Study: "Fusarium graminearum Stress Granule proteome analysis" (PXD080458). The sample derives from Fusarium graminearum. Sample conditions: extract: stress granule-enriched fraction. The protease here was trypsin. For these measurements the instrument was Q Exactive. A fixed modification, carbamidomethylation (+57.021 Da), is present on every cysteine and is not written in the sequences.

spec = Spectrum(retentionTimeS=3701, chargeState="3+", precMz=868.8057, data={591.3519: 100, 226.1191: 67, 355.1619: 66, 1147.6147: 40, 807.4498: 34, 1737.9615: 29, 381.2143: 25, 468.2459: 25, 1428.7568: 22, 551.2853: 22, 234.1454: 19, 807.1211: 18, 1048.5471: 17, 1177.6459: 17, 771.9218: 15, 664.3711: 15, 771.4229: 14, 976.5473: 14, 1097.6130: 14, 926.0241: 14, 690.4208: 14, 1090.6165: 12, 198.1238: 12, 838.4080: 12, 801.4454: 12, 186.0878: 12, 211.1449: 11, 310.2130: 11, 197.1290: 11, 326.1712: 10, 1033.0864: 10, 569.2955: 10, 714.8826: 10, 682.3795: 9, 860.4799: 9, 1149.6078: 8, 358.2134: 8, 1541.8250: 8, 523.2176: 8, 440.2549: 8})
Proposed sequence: ANPQELTIPVIGGHSGETIVPLFSK (firm)
PTMs: none
Formula: C118H190N30O36
Precursor error: -0.2 ppm
Matched intensity: 75%
Backbone bonds with an ion: 14 of 24
From protein: Malate dehydrogenase (FUG_LOCUS477641, A0A2H3HF96)
Protein's organism: Gibberella zeae
Stretches of unproven order: A1-N2, P3-Q4, P9-V10, G12-H14, G16-I19, P21-L22, S24-K25
Assignments:
234.1454	y2 +SK
381.2143	y3 +F
591.3519	y5 +PL
690.4208	y6 +V
1090.6165	y10
1177.6459	y11 +S
1428.7568	y14 +GGH
714.8826	y14++
1541.8250	y15 +I
771.4229	y15++
1737.9615	y17 +PV
926.0241	y18++ +I
976.5473	y19++ +T
1033.0864	y20++ +L
1097.6130	y21++ +E
186.0878	b2 +AN
860.4799	y17-H2O++
523.2176	b5-NH3
197.1290	int PV
198.1238	int PQ-CO
211.1449	int IP
226.1191	int PQ
310.2130	int IPV
355.1619	int PQE
358.2134	int PLF
468.2459	int PQEL
569.2955	int PQELT
682.3795	int PQELTI
771.9218	y15++ 13C